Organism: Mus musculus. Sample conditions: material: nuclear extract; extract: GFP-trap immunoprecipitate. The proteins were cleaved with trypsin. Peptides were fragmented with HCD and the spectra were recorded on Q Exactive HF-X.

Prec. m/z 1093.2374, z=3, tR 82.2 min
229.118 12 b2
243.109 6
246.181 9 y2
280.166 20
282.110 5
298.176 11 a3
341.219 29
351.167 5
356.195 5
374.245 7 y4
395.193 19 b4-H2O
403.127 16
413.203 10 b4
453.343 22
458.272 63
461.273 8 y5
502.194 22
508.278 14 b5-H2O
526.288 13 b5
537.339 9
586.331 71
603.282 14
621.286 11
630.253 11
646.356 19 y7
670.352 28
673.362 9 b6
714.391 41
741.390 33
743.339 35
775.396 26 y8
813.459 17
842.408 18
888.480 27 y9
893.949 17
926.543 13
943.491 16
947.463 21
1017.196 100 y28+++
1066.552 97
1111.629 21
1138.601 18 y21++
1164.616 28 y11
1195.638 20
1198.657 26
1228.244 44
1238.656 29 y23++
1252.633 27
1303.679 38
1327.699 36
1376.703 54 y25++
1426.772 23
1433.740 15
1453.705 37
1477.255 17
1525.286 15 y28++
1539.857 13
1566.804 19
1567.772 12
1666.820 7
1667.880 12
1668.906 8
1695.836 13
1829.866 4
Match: LDPSIFESLQKERVEAGDVIYIEANSGAVK
Posterior probability: 0.90
Modifications: none | Elemental formula: C145H233N37O49 | Calculated mass: 3276.6878 Da | Precursor mass error: +0.8 ppm | Bond coverage: 13 of 29 | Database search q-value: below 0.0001